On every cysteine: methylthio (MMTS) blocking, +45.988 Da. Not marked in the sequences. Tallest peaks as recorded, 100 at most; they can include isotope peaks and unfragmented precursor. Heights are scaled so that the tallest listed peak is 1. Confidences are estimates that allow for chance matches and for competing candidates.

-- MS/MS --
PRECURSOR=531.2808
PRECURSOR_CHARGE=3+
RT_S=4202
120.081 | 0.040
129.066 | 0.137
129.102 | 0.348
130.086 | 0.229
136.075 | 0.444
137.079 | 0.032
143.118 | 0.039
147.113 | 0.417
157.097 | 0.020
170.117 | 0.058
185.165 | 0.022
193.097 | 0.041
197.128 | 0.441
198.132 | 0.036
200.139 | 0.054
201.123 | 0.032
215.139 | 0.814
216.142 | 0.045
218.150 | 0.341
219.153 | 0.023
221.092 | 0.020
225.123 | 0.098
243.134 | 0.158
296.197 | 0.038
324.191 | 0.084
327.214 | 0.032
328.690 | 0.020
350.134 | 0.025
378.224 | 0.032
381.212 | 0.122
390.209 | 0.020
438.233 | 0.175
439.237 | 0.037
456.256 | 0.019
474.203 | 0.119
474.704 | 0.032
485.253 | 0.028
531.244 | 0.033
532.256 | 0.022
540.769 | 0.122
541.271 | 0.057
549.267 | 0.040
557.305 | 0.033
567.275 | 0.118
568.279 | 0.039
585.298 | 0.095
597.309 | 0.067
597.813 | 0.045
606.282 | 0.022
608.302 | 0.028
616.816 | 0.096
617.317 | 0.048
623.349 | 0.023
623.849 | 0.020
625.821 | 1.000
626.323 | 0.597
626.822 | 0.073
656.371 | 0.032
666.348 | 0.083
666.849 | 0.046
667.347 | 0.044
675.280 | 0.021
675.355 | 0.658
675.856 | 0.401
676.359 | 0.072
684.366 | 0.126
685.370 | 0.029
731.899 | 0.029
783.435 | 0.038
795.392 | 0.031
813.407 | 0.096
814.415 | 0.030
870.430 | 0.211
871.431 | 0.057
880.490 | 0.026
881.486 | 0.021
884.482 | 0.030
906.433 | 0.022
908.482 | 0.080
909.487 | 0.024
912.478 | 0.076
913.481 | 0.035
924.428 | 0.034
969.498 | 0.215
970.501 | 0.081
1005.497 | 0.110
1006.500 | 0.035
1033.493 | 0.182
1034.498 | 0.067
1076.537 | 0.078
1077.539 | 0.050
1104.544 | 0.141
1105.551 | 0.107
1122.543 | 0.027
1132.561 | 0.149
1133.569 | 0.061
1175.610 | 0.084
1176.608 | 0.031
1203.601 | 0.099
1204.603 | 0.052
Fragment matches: y1 = 147.113, y2 = 218.150, y3 = 381.212, y4 = 438.233, y5 = 567.275, y6 = 666.348, y7 = 795.392, y8 = 924.428, y9 2+ = 540.769, y10 2+ = 597.309, y11 2+ = 625.821, y12 2+ = 675.355, y13 2+ = 731.899, b2 = 243.134, y1-H2O = 129.102, y1-NH3 = 130.086, y2-H2O = 200.139, y2-NH3 = 201.123, y5-H2O = 549.267, y10-H2O = 1175.610, y11-H2O 2+ = 616.816, b2-H2O = 225.123, b3-H2O = 324.191, b8-H2O = 908.482, a2 = 215.139, int. VG = 157.097, int. GY-CO = 193.097, int. GY = 221.092, int. GLR = 327.214, int. EGY = 350.134, int. GLRE = 456.256, Y immonium = 136.075, Y immonium M+1 = 137.079, a2 M+1 = 216.142, y2 M+1 = 219.153, y4 M+1 = 439.237, y9 2+ M+1 = 541.271, y5 M+1 = 568.279, y10 2+ M+1 = 597.813, y11-H2O 2+ M+1 = 617.317, y11 2+ M+1 = 626.323, y11 2+ M+2 = 626.822, y6 M+1 = 667.347, y12 2+ M+1 = 675.856, y12 2+ M+2 = 676.359, b8-H2O M+1 = 909.487, y10-H2O M+1 = 1176.608
Candidate sequences:
1. EIVGLREEVEGYAK, probability 99%
PTMs: none | Formula: C70H114N18O24 | Share of listed intensity explained: 67% | Cleavages seen: 13 of 13 | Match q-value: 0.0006 | Source protein: Serine hydroxymethyltransferase (AXG93_3384s1220, A0A176WEH5) | Residues: 495-508 | Precursor neutral mass: 1590.821 Da | Order taken from the database: none

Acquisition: Species of origin: Marchantia polymorpha. The peptides result from digestion with trypsin. The spectra come from Orbitrap Exploris 480, and fragmentation was by HCD.